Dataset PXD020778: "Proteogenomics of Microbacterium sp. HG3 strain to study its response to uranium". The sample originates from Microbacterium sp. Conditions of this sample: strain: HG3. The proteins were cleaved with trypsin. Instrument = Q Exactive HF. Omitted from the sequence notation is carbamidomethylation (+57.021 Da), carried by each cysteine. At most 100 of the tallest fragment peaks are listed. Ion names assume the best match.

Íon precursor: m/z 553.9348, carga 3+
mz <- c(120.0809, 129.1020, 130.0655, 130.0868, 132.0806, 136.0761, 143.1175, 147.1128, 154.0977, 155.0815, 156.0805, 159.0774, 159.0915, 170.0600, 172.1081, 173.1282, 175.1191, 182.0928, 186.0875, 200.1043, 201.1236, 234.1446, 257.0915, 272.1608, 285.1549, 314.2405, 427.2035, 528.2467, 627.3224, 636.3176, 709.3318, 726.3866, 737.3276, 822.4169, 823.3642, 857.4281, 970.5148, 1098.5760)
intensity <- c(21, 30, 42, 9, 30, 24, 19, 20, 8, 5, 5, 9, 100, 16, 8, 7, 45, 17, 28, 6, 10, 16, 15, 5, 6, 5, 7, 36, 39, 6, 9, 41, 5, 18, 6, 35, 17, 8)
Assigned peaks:
159.0915	immonium W
175.1191	y1
726.3866	y6
627.3224	y5
528.2467	y4
857.4281	y7
970.5148	y8
201.1236	int(VT)
1098.5760	y10
427.2035	y3
173.1282	int(VT-CO)
Peptide call: WSSNSGALMVVTHDR
Est. probability: 0.99
Mods: none; Elemental formula: C70H110N22O23S; Backbone bonds with an ion: 8 of 14; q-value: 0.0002